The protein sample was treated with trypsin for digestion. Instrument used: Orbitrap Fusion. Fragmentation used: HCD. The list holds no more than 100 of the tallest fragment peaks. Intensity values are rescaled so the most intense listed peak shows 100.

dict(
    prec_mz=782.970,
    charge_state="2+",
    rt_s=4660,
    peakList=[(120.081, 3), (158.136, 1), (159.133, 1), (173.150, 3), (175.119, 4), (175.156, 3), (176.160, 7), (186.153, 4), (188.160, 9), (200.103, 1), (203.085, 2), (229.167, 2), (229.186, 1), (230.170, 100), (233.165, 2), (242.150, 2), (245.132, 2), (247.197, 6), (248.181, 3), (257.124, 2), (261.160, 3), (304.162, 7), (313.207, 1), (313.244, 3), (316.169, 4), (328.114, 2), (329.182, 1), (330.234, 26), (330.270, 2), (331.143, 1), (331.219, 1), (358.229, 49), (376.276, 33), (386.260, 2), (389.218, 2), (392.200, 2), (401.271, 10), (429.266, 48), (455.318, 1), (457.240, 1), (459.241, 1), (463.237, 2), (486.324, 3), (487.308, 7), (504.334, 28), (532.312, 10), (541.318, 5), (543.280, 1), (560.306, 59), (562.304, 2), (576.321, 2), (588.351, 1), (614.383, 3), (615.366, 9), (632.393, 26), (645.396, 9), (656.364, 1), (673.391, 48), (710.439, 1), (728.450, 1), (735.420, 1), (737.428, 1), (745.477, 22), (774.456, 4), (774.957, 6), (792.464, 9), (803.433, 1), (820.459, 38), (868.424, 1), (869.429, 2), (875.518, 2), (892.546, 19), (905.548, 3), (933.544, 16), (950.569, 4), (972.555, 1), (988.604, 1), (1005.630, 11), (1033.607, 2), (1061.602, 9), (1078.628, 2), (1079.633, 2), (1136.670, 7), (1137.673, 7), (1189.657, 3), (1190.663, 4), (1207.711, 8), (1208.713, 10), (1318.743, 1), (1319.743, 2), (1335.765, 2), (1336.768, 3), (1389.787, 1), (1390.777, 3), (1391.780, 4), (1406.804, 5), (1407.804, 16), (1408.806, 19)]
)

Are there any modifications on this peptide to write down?
Yes, the peptide bears a TMT 6/10/11-plex tag on the N-terminus and a TMT 6/10/11-plex tag on K9.

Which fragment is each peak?
imm. F = 120.081 | int(AM) = 203.085 | intact tag = 230.170 | int(LF-CO) = 233.165 | int(LQ) = 242.150 | int(ML) = 245.132 | int(QQ) = 257.124 | int(LF) = 261.160 | int(AML) = 316.169 | a1 = 330.234 | b1 = 358.229 | y1 = 376.276 | int(FLQ) = 389.218 | int(MLF) = 392.200 | a2 = 401.271 | b2 = 429.266 | int(AMLF) = 463.237 | y2-H2O = 486.324 | y2-NH3 = 487.308 | y2 = 504.334 | a3 = 532.312 | b3-NH3 = 543.280 | b3 = 560.306 | y3-H2O = 614.383 | y3-NH3 = 615.366 | y3 = 632.393 | a4 = 645.396 | b4-NH3 = 656.364 | b4 = 673.391 | y4-NH3 = 728.450 | y4 = 745.477 | prec-NH3 2+ = 774.456 | prec-NH3 2+ 13C = 774.957 | a5 = 792.464 | b5-NH3 = 803.433 | b5 = 820.459 | y5-NH3 = 875.518 | y5 = 892.546 | a6 = 905.548 | b6 = 933.544 | y6-NH3 = 988.604 | y6 = 1005.630 | a7 = 1033.607 | b7 = 1061.602 | y7 = 1136.670 | y7 13C = 1137.673 | b8 = 1189.657 | y8 = 1207.711 | y8 13C = 1208.713

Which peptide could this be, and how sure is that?
1. [TMT6plex]-QAMLFLQQK[TMT6plex] (99%)

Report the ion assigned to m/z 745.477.
The signal at m/z 745.477 is annotated y4: the last 4 residues (LQQK), charge 1+.

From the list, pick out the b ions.
b1, b2, b3, b4, b5, b6, b7 and b8.